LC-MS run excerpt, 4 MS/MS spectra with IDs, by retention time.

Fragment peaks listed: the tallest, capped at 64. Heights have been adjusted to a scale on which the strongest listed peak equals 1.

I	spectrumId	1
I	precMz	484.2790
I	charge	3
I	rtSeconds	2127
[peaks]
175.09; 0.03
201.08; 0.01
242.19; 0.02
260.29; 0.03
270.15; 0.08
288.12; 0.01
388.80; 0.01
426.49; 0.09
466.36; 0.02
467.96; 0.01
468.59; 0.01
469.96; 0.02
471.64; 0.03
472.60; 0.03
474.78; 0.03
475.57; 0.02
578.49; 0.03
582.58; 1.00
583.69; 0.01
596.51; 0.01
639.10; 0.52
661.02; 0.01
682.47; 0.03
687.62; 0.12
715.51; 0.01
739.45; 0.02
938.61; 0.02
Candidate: SSLPQPIKNPEIK [almost certain]
Elemental formula: C65H111N17O20
Precursor mass error: -2.7 ppm
Bonds covered: 4 of 12
From protein: aldehyde dehydrogenase (NAD(+)) (CGI_10012671, K1QNT7)
Protein's organism: Magallana gigas
Precursor neutral mass: 1449.815 Da
Fragment assignments: b_2 at 175.09, b_3-H2O at 270.15, b_8 2+ or y_11 3+ at 426.49, y_8 2+ at 469.96, y_10 2+ at 582.58, y_11 2+ at 639.10, y_12 2+ at 682.47, y_8 at 938.61

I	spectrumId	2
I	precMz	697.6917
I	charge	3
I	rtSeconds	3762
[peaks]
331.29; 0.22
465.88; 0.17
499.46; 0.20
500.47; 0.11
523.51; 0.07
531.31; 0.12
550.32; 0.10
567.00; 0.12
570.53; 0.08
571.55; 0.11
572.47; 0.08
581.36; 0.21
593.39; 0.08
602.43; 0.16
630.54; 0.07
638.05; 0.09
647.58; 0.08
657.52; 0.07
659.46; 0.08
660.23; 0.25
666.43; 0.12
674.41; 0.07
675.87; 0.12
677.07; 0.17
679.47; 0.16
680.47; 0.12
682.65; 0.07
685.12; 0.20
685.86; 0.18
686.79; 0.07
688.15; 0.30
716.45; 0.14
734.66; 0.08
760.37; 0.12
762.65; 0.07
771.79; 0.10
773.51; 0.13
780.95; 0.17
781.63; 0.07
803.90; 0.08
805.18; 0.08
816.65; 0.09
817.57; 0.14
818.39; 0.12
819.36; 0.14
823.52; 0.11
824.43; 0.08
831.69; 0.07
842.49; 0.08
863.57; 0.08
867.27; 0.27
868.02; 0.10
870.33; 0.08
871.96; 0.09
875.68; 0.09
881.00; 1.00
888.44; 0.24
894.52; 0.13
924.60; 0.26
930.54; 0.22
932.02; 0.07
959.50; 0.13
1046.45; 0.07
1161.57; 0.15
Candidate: IAHLDPLGIN(deam)SADLEAESPK [almost certain]
Elemental formula: C91H147N23O33
Precursor mass error: +0.1 ppm
Bonds covered: 14 of 19
Precursor neutral mass: 2090.053 Da
Fragment assignments: y_3 at 331.29, b_9 2+ at 465.88, b_10 2+ at 523.51, y_5 at 531.31, b_5 at 550.32, b_11 2+ at 567.00, y_11 2+ at 581.36, b_12-H2O 2+ at 593.39, b_12 2+ at 602.43, y_12 2+ at 638.05, b_6 at 647.58, y_13-H2O 2+ at 657.52, y_13 2+ at 666.43, b_14 2+ at 716.45, b_7 at 760.37, y_15-H2O 2+ at 762.65, y_15 2+ or b_15-H2O 2+ at 771.79, y_7 at 773.51, b_15 2+ at 780.95, b_16 2+ at 816.65, b_8 at 817.57, y_8-H2O at 870.33, b_17 2+ at 881.00, y_8 at 888.44, b_18 2+ at 924.60, b_9 at 930.54, y_9 at 959.50, y_10 at 1046.45, y_11 at 1161.57

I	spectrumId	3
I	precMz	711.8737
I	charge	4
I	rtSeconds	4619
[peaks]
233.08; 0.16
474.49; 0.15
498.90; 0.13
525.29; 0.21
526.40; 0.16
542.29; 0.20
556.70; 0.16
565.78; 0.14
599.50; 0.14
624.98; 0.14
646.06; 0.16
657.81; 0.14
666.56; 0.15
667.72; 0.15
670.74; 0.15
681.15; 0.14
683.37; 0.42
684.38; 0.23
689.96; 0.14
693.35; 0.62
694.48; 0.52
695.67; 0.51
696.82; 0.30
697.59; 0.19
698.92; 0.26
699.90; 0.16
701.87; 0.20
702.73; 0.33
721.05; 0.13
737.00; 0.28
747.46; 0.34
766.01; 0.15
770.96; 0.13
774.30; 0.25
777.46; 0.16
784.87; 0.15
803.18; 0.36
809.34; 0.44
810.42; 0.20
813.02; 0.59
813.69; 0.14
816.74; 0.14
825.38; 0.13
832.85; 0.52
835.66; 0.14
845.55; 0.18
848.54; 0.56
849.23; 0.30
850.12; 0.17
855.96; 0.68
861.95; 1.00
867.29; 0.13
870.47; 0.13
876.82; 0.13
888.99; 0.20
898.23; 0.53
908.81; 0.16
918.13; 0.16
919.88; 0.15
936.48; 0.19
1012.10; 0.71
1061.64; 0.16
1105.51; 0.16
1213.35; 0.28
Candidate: M(ox)LSASESVDLVAMAAVMYIKDKLVSR picked at isotope +1 [almost certain]
Elemental formula: C123H211N31O39S3
Bonds covered: 12 of 25
Precursor neutral mass: 2843.466 Da (M+1 peak)
Fragment assignments: a_2 at 233.08, y_4 at 474.49, y_13 3+ at 498.90, y_13 2+ at 747.46, y_22 3+ at 809.34, y_14 2+ at 813.02, y_23 3+ at 832.85, y_7 at 845.55, y_15 2+ at 848.54, b_17 2+ or y_24 3+ at 861.95, y_16 2+ at 898.23, b_9 at 936.48, y_18 2+ at 1012.10, y_19 2+ at 1061.64, y_20 2+ at 1105.51, y_22 2+ at 1213.35

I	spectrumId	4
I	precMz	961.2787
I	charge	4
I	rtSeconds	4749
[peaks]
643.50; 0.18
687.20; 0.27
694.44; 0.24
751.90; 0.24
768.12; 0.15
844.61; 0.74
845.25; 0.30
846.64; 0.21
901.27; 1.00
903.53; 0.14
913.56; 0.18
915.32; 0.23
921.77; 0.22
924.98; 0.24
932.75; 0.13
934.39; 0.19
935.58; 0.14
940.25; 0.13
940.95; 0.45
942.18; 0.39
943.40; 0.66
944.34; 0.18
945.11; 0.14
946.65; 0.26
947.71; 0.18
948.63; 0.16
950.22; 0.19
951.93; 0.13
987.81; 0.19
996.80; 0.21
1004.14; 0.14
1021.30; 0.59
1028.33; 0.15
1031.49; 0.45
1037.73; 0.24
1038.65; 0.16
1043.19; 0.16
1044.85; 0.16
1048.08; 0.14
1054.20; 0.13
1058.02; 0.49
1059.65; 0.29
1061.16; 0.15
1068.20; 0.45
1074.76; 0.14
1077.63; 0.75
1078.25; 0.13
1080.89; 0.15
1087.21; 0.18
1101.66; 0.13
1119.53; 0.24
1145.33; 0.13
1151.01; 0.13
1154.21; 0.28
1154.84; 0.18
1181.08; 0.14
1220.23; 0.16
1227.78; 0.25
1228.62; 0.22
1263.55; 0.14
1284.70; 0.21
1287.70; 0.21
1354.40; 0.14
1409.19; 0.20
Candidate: VSTFGSHLSTGSLLFFVFLLWESFIAQRPVISVR picked at isotope +1 [highly likely]
Elemental formula: C184H278N44O46
Bonds covered: 7 of 33
Precursor neutral mass: 3841.086 Da (M+1 peak)
Fragment assignments: b_14 2+ at 694.44, b_15 2+ at 768.12, y_14 2+ at 844.61, y_15 2+ at 901.27, b_19 2+ at 1021.30, y_17 2+ at 1031.49, b_28 3+ at 1058.02, b_20 2+ at 1077.63, y_18 2+ at 1080.89, y_19 2+ at 1154.21, y_20 2+ at 1227.78

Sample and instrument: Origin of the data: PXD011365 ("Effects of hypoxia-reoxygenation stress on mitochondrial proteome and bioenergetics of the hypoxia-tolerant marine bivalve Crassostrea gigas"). The origin of the sample is Magallana gigas. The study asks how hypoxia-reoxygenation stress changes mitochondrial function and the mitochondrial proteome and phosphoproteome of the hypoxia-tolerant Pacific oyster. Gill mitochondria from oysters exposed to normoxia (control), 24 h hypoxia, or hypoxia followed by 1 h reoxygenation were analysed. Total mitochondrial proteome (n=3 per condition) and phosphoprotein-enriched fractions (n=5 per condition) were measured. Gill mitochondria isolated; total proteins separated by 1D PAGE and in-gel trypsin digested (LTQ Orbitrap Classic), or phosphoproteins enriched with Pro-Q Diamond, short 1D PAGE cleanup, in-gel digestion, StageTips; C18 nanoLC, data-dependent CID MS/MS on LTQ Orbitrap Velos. Recorded for this sample: material: gill mitochondria. Digestion enzyme: trypsin. Fragmentation by CID. Expect fragment mass errors of up to 0.5 m/z.